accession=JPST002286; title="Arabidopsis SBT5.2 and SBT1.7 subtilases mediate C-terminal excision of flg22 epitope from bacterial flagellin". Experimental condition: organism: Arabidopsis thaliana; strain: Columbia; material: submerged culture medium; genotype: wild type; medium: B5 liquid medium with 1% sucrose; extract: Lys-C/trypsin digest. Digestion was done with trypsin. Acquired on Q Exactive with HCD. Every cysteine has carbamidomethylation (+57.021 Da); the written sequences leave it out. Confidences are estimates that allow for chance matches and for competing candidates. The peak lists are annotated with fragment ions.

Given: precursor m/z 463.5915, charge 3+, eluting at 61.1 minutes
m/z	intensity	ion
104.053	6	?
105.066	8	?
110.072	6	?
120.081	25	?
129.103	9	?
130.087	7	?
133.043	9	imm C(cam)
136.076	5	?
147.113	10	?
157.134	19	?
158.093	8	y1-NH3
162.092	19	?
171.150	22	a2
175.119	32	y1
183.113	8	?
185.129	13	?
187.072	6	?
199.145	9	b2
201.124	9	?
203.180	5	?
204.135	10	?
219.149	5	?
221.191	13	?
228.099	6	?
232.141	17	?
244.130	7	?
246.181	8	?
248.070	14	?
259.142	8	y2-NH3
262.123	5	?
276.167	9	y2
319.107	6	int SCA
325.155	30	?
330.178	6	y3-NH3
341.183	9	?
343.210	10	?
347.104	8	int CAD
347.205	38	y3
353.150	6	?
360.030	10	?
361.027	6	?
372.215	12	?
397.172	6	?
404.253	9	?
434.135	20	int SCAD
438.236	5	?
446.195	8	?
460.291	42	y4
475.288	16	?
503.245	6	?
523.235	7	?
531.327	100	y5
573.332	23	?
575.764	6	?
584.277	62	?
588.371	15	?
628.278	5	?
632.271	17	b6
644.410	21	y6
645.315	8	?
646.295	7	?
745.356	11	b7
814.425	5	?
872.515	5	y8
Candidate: VVSCADIIALATR 99%
Mods: only the fixed ones | Formula: C59H105N17O19S | Intensity explained: 42% | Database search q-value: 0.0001 | Residues whose order the peaks leave open: S3-A5